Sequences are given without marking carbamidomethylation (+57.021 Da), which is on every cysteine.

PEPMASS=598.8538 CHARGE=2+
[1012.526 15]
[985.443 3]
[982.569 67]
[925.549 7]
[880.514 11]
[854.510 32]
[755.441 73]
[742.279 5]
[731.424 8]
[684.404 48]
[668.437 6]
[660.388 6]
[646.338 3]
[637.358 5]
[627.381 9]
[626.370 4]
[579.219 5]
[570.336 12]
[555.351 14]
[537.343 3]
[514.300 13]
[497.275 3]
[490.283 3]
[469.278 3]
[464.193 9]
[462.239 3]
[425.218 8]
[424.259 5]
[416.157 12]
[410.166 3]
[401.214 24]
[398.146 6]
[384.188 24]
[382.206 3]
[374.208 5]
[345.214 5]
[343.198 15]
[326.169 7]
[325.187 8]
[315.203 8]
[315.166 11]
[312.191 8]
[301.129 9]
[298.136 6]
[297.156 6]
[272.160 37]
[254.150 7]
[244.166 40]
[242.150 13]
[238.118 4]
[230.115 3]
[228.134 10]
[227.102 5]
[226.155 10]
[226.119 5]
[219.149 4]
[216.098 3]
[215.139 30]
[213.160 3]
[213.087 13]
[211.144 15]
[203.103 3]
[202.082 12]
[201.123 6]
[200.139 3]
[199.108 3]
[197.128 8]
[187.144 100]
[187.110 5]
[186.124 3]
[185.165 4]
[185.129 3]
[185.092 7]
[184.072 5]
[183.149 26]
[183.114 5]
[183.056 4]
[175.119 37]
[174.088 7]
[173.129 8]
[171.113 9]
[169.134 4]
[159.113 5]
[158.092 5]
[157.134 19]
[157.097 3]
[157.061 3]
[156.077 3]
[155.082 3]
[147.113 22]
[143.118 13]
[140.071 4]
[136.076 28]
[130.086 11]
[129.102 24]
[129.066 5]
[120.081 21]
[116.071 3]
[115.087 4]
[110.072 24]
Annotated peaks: 129.066 -> internal GA, 143.118 -> internal LG-CO, 158.092 -> y1-NH3, 171.113 -> internal LG, 175.119 -> y1, 183.149 -> internal IP-CO, 187.144 -> a2, 197.128 -> b2-H2O, 199.108 -> internal PE-CO, 211.144 -> internal IP, 215.139 -> b2, 227.102 -> internal PE, 228.134 -> internal GAV, 242.150 -> internal LGA, 244.166 -> a3, 254.150 -> b3-H2O, 272.160 -> b3, 315.203 -> a4, 325.187 -> b4-H2O, 343.198 -> b4, 384.188 -> y3-NH3, 401.214 -> y3, 424.259 -> b5-H2O, 497.275 -> y4-NH3, 514.300 -> y4, 627.381 -> y5, 684.404 -> y6, 755.441 -> y7, 854.510 -> y8, 925.549 -> y9, 982.569 -> y10
Call: TLGAVAGIIPER
P(correct): 0.99
Next best: none
Mods: none
Formula: C53H93N15O16
Calculated mass: 1195.6925 Da
Mass error: +0.5 ppm
Explained intensity: 58%
Backbone bonds with an ion: 9 of 11
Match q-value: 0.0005
Precursor neutral mass: 1195.693 Da
Order taken from the database: T1-L2, P10-E11

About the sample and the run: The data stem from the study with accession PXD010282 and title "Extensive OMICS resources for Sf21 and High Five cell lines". Organisms in this study: Spodoptera frugiperda and Trichoplusia ni. The sample: strain: Sf21; material: cells; extract: tryptic peptides, high pH reversed-phase prefractionated; method: MaxQuant Andromeda peak list, HCD FTMS. The sample was digested using trypsin. The peak lists were processed by MaxQuant, which moves fragments of known charge to their 1+ m/z.